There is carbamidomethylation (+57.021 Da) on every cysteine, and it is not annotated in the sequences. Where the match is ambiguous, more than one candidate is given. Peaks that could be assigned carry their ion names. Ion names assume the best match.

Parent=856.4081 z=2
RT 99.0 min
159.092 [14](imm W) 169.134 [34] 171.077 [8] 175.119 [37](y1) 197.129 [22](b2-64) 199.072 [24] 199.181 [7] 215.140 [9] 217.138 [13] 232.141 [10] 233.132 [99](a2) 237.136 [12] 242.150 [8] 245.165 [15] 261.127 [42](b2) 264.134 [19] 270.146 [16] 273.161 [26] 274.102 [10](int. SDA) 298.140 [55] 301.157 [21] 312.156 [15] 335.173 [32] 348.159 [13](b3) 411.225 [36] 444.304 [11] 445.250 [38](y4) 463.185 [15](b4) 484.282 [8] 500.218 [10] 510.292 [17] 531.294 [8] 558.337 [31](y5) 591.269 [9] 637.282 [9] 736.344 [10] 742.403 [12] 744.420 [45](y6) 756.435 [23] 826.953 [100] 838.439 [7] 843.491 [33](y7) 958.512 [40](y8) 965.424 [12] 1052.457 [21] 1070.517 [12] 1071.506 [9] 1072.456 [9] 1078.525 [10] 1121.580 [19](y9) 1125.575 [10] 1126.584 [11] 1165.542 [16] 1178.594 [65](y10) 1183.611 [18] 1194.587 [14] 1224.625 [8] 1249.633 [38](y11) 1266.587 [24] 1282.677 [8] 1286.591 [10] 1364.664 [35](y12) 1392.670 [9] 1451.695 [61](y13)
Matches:
1) M(+15.99)LSDAGYDVWLGNVR, near certain, 99%
Modifications: oxidation on M1
Formula: C75H114N20O24S
Precursor error: -1.1 ppm
From protein: Egg-specific protein (693022, Q17219)
Location: 261-275
Organism: Bombyx mori
Neutral mass: 1710.802 Da
Order taken from the database: M1-L2, G12-V14

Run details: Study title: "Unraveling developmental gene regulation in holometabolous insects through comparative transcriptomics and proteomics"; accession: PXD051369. The biological material was derived from Bombyx mori. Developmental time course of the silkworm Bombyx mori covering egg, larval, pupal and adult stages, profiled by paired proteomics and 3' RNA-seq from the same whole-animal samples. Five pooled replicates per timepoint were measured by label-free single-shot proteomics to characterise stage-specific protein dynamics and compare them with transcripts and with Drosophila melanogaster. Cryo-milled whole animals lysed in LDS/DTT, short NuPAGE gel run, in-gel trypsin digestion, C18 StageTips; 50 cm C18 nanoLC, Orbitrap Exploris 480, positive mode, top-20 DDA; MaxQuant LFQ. Sample details: material: whole animal; time: egg, freshly laid (white); stage: egg. Protease for the digest: trypsin. Setup: Orbitrap Exploris 480, HCD.